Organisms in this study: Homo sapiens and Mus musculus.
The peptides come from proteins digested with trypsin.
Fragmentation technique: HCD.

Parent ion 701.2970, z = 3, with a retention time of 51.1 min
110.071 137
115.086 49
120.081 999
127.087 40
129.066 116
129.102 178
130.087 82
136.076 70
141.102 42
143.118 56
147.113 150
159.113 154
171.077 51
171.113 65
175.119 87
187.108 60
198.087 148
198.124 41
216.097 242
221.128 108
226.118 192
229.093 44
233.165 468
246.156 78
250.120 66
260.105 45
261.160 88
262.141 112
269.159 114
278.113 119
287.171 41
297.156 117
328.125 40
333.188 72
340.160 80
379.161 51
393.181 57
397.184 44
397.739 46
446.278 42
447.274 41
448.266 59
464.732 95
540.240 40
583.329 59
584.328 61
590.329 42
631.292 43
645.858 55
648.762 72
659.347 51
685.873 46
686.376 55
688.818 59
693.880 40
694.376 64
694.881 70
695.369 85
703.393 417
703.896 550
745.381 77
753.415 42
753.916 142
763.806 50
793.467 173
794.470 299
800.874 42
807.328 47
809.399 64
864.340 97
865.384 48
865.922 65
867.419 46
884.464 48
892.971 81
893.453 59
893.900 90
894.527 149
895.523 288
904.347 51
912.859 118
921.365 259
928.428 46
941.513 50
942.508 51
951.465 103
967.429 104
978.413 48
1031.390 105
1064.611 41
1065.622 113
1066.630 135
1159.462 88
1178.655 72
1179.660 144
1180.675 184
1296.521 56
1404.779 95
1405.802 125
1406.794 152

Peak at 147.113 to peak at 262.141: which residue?
That is a gap of 115.028, so it matches aspartate (D) (residue mass 115.027).

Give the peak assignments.
120.081 F immonium, 233.165 a2, 921.365 y15^2+, 129.102 y1-H2O, 147.113 y1, 110.071 H immonium, 912.859 y15-NH3^2+, 262.141 y2, 1031.390 y8, 864.340 y14^2+, 261.160 b2, 1159.462 y9, 130.087 y1-NH3, 648.762 y10^2+, 393.181 y3, 1296.521 y10, 763.806 y12^2+, 807.328 y13^2+, 540.240 y4

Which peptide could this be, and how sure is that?
- FLNNSTEHQCMQEFMDK (confidence 99%)

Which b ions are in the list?
b2.

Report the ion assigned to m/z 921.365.
At m/z 921.365 the ion is y15^2+, which denotes the last 15 residues (NNSTEHQCMQEFMDK), charge 2+.

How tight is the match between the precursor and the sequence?
The mass error is -0.6 ppm, as the calculated m/z is 701.2974.

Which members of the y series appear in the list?
y1, y2, y3, y4, y8, y9, y10, y12, y13, y14 and y15.